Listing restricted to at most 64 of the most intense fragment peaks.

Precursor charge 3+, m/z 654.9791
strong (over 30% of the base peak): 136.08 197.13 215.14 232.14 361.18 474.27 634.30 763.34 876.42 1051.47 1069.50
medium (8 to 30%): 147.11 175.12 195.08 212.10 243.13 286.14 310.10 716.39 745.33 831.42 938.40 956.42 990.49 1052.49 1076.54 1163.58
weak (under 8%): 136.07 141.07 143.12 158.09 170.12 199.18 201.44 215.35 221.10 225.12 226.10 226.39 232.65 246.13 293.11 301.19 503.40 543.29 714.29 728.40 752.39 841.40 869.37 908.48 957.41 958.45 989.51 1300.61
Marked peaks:
mz,ion
175.12,y1
232.14,y2
361.18,y3
474.27,y4
634.30,y5
763.34,y6
876.42,y7
989.51,y8
1076.54,y9
1163.58,y10
243.13,b2
745.33,b12++
158.09,y1-NH3
225.12,b2-H2O
869.37,b7-H2O
956.42,b8-H2O
957.41,b8-NH3
1069.50,b9-H2O
215.14,a2
293.11,int. YE
136.08,immonium Y
Peptide call: EIYEQHSSLLEC(cam)LEGR (prob. 99%)
Mods: carbamidomethylation on C12
Elemental formula: C83H131N23O30S
Theoretical neutral mass: 1961.9153 Da
Share of listed intensity explained: 70%
Cleavages seen: 11 of 15
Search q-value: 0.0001
Source protein: Glutamine--fructose-6-phosphate aminotransferase [isomerizing] (glmS, O26060)
Position in protein: 251-266
Taxon: Helicobacter pylori
Observed mass: 1961.915 Da
Stretches of unproven order: E1-I2, Y3-H6

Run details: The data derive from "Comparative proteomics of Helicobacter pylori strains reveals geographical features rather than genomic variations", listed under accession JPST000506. Sample details: organism: Helicobacter pylori. Protease: trypsin.